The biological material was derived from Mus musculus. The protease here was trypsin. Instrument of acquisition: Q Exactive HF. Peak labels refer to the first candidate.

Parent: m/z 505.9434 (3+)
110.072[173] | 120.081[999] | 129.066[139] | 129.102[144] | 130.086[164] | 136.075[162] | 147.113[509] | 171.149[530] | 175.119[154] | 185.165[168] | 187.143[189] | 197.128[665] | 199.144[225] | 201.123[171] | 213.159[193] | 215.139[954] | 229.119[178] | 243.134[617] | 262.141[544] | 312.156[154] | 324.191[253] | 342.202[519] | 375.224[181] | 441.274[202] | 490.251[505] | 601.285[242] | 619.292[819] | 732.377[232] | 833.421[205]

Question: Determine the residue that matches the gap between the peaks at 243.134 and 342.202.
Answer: gap=99.068; residue=valine (V); residue mass=99.068

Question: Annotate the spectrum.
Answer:
| m/z | ion |
|---|---|
| 129.102 | y1-18 |
| 130.086 | y1-17 |
| 147.113 | y1 |
| 171.149 | internal-VV-28 |
| 185.165 | internal-IV-28 |
| 199.144 | internal-VV |
| 201.123 | internal-DI-28 |
| 213.159 | internal-IV |
| 215.139 | a2 |
| 229.119 | internal-DI |
| 243.134 | b2 |
| 262.141 | y2 |
| 324.191 | b3-18 |
| 342.202 | b3 |
| 375.224 | y3 |
| 441.274 | b4 |
| 490.251 | y4 |
| 601.285 | y5-18 |
| 619.292 | y5 |
| 732.377 | y6 |
| 833.421 | y7 |

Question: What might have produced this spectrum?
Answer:
#1 EIVVLETLEDIDK (prob. 99%)